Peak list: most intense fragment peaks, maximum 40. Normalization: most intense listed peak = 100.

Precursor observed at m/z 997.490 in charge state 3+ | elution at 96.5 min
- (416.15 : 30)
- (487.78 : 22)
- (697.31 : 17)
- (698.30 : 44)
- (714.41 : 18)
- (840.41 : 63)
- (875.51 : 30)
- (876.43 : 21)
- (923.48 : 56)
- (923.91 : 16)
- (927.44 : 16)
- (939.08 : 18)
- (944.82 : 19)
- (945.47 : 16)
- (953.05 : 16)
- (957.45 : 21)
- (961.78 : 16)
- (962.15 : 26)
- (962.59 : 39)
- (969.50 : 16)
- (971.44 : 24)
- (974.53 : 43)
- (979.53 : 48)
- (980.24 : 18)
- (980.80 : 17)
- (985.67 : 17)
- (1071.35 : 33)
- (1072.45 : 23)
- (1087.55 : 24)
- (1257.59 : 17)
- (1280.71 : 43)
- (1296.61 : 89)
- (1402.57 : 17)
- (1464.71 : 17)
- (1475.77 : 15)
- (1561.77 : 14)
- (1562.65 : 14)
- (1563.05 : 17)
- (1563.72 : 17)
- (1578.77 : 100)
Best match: [+304.2071]-GGDDILVLC[+57.0215]EVLNTDMTPHESNTR
Posterior probability: 0.90
Molecular formula: C118[13C]7H205N33[15N]2O45S2; Share of listed intensity explained: 24%; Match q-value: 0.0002; Measured neutral mass: 2989.448 Da; Residues whose order the peaks leave open: G1-L6, C9-V11, N13-D15, M16-T17, P18-E20, S21-R24
Annotation: y7 (840.41), y9 (1072.45), y12 (1402.57), b6 (875.51), b7 (974.53), b7²⁺ (487.78), b8 (1087.55), b11 (1475.77), b20²⁺ (1257.59), b6 M+1 (876.43)

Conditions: The sample is from Streptomyces formicae. The sample: material: whole-cell biomass; medium: SFM agar; time: 5 days growth. Proteins were subjected to digestion with trypsin. Spectra were recorded on Orbitrap Eclipse using CID fragmentation. The fragment scans are low resolution (about ±0.5 m/z).